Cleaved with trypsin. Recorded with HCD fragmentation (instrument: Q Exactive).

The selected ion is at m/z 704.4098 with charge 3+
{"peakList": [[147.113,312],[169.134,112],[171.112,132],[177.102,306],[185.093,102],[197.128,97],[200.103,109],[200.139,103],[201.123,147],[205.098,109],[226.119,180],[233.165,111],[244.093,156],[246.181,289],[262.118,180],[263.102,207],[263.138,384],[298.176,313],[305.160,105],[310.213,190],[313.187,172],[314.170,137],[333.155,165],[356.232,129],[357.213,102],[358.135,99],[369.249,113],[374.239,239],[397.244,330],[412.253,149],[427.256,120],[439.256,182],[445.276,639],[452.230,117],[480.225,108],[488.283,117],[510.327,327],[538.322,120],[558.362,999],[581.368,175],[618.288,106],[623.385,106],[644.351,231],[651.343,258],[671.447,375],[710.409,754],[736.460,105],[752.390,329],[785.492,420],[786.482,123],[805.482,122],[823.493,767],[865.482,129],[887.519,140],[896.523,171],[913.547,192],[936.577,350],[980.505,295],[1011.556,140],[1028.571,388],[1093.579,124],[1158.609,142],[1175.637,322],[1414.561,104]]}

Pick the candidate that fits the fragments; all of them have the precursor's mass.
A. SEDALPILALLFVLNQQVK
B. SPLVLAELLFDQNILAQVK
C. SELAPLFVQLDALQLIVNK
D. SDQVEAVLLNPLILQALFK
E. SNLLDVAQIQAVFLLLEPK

The answer is B. Matching b and y ions: 4 for A, 18 for B, 1 for C, 1 for D and 1 for E.

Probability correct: 99%
Assignments: 147.113 is y1 | 185.093 is b2 | 200.103 is int AQ | 244.093 is int DQ | 246.181 is y2 | 263.102 is int FD | 298.176 is b3 | 310.213 is int PLV | 313.187 is int LAQ | 314.170 is int LAE | 356.232 is y3-H2O | 357.213 is y3-NH3 | 358.135 is int DQN | 369.249 is a4 | 374.239 is y3 | 397.244 is b4 | 412.253 is int NILA | 427.256 is int LAEL | 445.276 is y4 | 510.327 is b5 | 558.362 is y5 | 581.368 is b6 | 671.447 is y6 | 710.409 is b7 | 785.492 is y7 | 805.482 is b8-H2O | 823.493 is b8 | 896.523 is y8-NH3 | 913.547 is y8 | 936.577 is b9 | 1011.556 is y9-NH3 | 1028.571 is y9 | 1158.609 is y10-NH3 | 1175.637 is y10